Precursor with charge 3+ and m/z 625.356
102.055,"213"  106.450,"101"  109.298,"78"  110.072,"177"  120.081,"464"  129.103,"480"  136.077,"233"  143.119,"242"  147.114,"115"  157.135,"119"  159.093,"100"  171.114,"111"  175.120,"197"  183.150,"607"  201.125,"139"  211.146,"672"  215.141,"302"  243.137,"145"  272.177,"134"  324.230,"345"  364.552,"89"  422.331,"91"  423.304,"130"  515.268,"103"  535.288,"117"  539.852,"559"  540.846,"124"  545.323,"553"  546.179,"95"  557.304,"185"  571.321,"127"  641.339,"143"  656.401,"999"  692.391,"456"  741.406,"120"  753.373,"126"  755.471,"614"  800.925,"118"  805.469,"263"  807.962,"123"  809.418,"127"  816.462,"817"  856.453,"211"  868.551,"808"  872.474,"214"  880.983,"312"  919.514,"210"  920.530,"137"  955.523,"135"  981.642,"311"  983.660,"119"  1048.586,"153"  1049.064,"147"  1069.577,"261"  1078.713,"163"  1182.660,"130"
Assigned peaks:
175.120,y1 +R
545.323,y4 +WAL
692.391,y5 +F
805.469,y6 +L
919.514,y7 +N
816.462,y14^2
880.983,y15^2 +E
243.137,b2 +LE
856.453,b8
955.523,b9 +V
1069.577,b10 +N
535.288,b10^2
1182.660,b11 +L
807.962,y14-NH3^2
872.474,y15-NH3^2
215.141,a2
102.055,E immonium
120.081,F immonium
159.093,W immonium
Candidate peptides: {"LESTRPTAVNLFWALR": "99%"}
PTMs: none
Molecular formula: C86H136N24O23
Intensity explained: 36%
Backbone bonds with an ion: 8 of 15
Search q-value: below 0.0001
Source protein: Methylthioribose-1-phosphate isomerase (mtnA, A0A8S0X6P2)
Measured neutral mass: 1873.046 Da
Likely co-fragmented peptide: GIPLIVPIGLEK, charge 2, m/z 624.91; its peaks: y1 147.114, b2 171.114, y6 656.401, y7 755.471, y8 868.551, y9 981.642

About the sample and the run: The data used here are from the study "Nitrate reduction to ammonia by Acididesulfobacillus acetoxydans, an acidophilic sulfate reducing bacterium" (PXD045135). Sample from Acididesulfobacillus acetoxydans. Conditions of this sample: strain: DSM 29876; material: cells; medium: anoxic basal medium with glycerol and yeast extract; time: mid-exponential phase; treatment: nitrate as electron acceptor (20 mM nitrate). Proteins were proteolysed with trypsin. Note that the data were acquired on Orbitrap Exploris 480 with HCD fragmentation.